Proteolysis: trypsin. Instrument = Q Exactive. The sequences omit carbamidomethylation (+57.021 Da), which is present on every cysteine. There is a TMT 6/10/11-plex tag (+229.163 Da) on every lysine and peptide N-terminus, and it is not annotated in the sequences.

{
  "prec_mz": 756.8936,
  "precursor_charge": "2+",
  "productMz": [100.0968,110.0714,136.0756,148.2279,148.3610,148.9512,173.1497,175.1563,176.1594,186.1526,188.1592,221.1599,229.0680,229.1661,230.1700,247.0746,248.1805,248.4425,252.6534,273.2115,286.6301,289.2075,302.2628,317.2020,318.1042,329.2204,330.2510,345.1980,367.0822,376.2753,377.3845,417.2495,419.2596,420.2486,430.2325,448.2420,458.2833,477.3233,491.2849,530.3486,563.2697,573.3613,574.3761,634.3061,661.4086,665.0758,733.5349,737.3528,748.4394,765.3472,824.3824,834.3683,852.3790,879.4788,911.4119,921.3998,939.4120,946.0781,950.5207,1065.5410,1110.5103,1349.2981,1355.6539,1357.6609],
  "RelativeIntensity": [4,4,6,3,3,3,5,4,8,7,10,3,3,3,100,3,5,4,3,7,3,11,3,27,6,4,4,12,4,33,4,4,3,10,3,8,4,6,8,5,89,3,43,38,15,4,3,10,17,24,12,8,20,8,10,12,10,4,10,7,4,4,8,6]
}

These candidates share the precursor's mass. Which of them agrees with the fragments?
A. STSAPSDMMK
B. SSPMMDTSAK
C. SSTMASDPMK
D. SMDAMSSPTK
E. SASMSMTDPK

D
How many b and y ions match? 2 for A, 2 for B, 2 for C, 15 for D and 4 for E.

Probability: 0.99
Annotation: 376.2753 = y1, 477.3233 = y2, 574.3761 = y3, 661.4086 = y4, 748.4394 = y5, 879.4788 = y6, 950.5207 = y7, 1065.5410 = y8, 317.2020 = b1, 448.2420 = b2, 563.2697 = b3, 634.3061 = b4, 765.3472 = b5, 852.3790 = b6, 939.4120 = b7, 430.2325 = b2-H2O, 834.3683 = b6-H2O, 921.3998 = b7-H2O, 289.2075 = a1, 420.2486 = a2, 737.3528 = a5, 824.3824 = a6, 911.4119 = a7, 247.0746 = internal MD, 230.1700 = tag ion